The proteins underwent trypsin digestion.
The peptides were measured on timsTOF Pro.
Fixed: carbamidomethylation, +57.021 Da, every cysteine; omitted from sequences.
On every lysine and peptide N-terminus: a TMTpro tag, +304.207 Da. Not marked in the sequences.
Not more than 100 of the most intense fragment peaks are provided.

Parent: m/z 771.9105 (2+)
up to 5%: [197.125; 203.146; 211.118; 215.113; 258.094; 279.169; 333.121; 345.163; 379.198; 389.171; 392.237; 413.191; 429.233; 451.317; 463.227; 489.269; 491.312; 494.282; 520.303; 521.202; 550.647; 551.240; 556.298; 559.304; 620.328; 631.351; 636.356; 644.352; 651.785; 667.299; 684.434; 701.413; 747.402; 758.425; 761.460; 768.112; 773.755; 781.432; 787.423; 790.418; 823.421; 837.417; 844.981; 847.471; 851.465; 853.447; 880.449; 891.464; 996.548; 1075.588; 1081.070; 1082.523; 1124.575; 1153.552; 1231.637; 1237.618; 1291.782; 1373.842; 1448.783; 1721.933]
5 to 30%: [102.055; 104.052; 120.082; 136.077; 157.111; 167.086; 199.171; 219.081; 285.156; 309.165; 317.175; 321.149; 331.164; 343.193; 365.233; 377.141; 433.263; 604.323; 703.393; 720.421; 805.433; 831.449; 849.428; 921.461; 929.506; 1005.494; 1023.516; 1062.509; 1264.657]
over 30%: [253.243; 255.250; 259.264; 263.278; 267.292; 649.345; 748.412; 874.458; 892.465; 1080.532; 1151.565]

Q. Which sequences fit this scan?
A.
1) QSEVGSMGALLF (confidence 0.99)

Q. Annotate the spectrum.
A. 279.169 (y2); 520.303 (b2); 649.345 (b3); 748.412 (b4); 805.433 (b5); 892.465 (b6); 1080.532 (b8); 1151.565 (b9); 1264.657 (b10); 787.423 (b5-18); 874.458 (b6-18); 1005.494 (b7-18); 1062.509 (b8-18); 720.421 (a4); 333.121 (int(GSMG)); 102.055 (immonium E); 104.052 (immonium M); 120.082 (immonium F)

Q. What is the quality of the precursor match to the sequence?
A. m/z (calc) = 771.9115; error = -1.3 ppm.

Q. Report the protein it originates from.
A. Protein transport protein Sec61 subunit alpha isoform X2 (Sec61a1, A0A8C2MAA1), residues 465 to 476 (not unique: other genes encoding it, 1).

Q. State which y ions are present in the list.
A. y2.